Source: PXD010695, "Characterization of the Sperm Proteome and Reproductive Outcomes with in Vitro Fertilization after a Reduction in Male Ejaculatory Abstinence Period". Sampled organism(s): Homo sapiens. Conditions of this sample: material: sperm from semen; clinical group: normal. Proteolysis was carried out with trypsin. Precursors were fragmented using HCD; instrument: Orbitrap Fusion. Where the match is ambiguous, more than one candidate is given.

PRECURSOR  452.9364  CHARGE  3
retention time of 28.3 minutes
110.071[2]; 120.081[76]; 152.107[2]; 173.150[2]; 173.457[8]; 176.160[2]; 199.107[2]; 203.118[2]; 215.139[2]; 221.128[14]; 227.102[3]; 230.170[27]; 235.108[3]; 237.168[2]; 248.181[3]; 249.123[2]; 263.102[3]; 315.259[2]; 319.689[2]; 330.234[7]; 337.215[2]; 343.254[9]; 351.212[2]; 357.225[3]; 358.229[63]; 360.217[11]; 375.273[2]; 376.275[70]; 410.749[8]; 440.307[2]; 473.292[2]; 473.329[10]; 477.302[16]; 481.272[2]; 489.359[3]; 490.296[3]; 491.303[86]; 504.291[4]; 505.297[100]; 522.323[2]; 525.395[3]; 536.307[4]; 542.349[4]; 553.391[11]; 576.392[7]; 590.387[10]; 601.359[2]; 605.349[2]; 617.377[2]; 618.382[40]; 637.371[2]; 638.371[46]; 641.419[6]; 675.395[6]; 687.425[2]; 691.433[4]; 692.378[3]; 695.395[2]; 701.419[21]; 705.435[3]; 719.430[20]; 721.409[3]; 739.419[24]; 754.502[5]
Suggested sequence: (+229.16)-QFLTFDK(+229.16) 99%
Modified residues: a TMT 6/10/11-plex tag on the N-terminus and a TMT 6/10/11-plex tag on K7
Formula: C59[13C]8H103N11[15N]2O16
Matched intensity: 81%
Backbone bonds with an ion: 6 of 6
Source protein: EF-hand domain-containing protein 1 (EFHC1, Q5JVL4)
Order not shown by the fragments: none
What each peak is:
* 120.081 = imm. F
* 215.139 = LT internal
* 221.128 = TF-CO internal
* 230.170 = cleaved tag
* 235.108 = FD-CO internal
* 249.123 = TF internal
* 263.102 = FD internal
* 319.689 = y3++
* 330.234 = a1
* 358.229 = b1
* 376.275 = y1
* 473.292 = y2-H2O
* 477.302 = a2
* 491.303 = y2
* 505.297 = b2
* 590.387 = a3
* 601.359 = b3-NH3
* 618.382 = b3
* 638.371 = y3
* 691.433 = a4
* 701.419 = b4-H2O
* 719.430 = b4
* 721.409 = y4-H2O
* 739.419 = y4